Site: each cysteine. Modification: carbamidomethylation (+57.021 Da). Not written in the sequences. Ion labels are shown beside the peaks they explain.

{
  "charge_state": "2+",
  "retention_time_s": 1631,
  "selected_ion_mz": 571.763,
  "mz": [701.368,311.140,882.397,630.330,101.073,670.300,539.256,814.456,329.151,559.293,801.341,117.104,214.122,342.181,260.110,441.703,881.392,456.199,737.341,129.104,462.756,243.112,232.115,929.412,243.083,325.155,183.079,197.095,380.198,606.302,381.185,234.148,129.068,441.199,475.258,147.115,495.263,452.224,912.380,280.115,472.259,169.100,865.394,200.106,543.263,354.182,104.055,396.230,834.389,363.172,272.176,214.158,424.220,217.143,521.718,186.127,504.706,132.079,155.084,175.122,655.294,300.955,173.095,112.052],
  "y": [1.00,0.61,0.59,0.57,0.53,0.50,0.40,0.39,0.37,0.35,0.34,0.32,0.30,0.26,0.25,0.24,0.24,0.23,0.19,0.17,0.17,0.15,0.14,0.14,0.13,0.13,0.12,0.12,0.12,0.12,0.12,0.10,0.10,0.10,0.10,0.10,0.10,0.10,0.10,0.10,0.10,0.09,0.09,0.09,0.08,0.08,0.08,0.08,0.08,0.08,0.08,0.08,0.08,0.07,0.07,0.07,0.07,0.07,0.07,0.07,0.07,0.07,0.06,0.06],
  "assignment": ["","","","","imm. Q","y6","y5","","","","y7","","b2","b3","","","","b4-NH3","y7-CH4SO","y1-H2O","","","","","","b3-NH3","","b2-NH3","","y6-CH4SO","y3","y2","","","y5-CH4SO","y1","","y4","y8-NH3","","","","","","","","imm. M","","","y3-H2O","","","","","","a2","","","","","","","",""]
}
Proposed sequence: VNQMMSAM[Oxidation]SK, 99%
Cleavages seen: 8 of 9
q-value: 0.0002
Precursor neutral mass: 1141.511 Da

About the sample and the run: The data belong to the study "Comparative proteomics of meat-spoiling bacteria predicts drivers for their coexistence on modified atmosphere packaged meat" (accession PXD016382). Sample details: material: bacterial cells; medium: meat simulation medium; time: exponential growth phase. Protease used: trypsin. The instrument in this experiment was Q Exactive HF-X; ions were fragmented by HCD.